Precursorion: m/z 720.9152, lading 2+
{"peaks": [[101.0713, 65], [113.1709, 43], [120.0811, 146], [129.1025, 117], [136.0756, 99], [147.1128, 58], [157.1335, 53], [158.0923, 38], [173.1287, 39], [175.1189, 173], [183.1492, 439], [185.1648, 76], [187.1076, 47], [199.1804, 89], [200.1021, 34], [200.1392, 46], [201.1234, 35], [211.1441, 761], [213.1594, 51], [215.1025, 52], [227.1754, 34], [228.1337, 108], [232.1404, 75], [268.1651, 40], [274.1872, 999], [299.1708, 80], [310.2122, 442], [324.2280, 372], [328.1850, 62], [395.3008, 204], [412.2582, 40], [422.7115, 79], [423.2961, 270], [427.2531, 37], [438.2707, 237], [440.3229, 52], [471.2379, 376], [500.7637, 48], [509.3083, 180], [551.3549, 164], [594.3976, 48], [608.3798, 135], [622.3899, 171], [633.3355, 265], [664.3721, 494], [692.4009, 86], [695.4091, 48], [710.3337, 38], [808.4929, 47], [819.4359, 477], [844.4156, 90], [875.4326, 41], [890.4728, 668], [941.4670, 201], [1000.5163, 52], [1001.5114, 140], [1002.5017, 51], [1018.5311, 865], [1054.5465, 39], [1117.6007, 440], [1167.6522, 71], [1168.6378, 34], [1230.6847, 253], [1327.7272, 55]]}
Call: IPLVQAVSPFDVR
Confidence: 0.99
Monoisotopic mass: 1439.8136 Da | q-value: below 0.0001 | Precursor neutral mass: 1439.816 Da | Residues the ladder does not order: V7-S8, P9-D11
Assigned peaks: y2 274.1872, y9 1018.5311, b2 211.1441, y8 890.4728, y12++ 664.3721, y7 819.4359, int. PLV 310.2122, y10 1117.6007, a2 183.1492, b3 324.2280, b4 423.2961, y5 633.3355, y11 1230.6847, int. PLVQ 438.2707, a4 395.3008, int. PLVQA 509.3083, y1 175.1189, b6 622.3899, b5 551.3549, imm(F) 120.0811, y9-NH3 1001.5114, int. PLVQAV 608.3798, int. VQ 228.1337, int. VQA 299.1708, int. LV-CO 185.1648, imm(Q) 101.0713, y12 1327.7272, y9-H2O 1000.5163, int. DV 215.1025, int. LV 213.1594, y9-H2O++ 500.7637, a6 594.3976, b8 808.4929, int. VS 187.1076, int. VQ-CO 200.1392, int. LVQA 412.2582, y1-NH3 158.0923, int. QA 200.1021

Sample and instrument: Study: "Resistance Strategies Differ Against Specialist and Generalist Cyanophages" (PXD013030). Experimental condition: organism: Synechococcus; treatment: cyanophage infection. The proteins underwent trypsin digestion. Run on Q Exactive, fragmented with HCD.